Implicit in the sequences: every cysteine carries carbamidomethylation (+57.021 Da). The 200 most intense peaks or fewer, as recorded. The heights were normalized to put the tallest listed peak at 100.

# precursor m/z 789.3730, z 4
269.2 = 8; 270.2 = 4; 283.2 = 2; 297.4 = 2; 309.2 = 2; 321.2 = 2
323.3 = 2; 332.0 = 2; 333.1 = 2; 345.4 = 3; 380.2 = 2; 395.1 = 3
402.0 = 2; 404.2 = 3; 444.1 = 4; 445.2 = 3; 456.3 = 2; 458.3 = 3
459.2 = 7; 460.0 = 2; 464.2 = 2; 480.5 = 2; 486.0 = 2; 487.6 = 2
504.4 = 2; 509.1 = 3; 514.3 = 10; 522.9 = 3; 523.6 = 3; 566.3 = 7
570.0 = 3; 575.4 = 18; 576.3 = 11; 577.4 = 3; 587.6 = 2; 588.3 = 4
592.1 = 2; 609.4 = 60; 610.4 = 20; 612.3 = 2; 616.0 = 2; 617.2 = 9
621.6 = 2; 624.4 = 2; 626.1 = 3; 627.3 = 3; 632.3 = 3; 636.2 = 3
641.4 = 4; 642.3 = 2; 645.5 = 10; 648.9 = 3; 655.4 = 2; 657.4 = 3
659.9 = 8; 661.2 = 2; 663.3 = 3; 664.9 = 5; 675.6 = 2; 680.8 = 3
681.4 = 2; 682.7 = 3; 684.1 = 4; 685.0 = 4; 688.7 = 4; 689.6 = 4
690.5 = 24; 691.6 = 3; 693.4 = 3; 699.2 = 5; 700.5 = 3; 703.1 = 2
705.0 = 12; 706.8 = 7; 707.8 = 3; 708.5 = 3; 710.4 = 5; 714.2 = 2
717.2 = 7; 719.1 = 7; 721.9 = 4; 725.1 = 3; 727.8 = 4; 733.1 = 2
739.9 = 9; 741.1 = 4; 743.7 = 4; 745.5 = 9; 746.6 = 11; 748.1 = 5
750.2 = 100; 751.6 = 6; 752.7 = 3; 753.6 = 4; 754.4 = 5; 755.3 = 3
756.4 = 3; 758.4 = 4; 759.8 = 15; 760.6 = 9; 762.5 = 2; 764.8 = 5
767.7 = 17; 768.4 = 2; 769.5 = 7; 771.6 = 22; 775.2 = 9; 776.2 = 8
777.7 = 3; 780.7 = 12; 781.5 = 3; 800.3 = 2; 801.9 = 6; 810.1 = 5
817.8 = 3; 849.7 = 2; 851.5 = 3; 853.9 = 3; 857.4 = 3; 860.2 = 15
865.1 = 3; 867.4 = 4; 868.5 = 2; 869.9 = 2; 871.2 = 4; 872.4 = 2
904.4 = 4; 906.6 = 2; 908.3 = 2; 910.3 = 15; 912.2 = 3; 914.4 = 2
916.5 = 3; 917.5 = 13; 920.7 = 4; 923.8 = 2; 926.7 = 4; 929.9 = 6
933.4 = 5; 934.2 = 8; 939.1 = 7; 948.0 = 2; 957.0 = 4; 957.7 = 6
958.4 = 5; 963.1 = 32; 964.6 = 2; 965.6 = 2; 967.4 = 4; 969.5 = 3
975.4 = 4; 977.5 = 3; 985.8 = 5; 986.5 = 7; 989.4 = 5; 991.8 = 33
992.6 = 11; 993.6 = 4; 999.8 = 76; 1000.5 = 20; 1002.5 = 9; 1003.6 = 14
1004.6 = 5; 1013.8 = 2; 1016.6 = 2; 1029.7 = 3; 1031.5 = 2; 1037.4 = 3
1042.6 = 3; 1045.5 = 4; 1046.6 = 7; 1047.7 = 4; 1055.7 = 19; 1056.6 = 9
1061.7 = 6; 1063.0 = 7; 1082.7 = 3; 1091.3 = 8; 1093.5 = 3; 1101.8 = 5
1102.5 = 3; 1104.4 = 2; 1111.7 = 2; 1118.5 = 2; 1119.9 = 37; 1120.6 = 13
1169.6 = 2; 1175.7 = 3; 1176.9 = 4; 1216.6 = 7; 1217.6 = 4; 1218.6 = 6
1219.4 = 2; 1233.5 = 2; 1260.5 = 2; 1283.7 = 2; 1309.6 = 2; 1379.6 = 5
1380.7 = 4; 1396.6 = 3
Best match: SAPCHGPPLGAEN(deam)FTVTVANEHRGSQAVSY [0.80] / none of these [0.20]
Fragment assignments: y(2) 269.2; b(13)++ 645.5; y(12)++ 659.9; y(14)++ 759.8; y(16)++ 860.2; y(8) 867.4; y(8) M+1 868.5; b(18)-H2O++ or b(18)-NH3++ 910.3; b(9) 917.5; b(28)+++ 963.1; y(28)+++ 999.8; b(20)-H2O++ 1002.5; b(11) 1045.5; y(19)++ 1055.7; y(20)++ 1091.3; y(21)++ 1119.9

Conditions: Sample organism: Homo sapiens. Sample conditions: method: Orbitrap Fusion Lumos, chymotrypsin digest, CID. enzyme=chymotrypsin. Fragmented by CID. The fragment scans are low resolution (about ±0.5 m/z).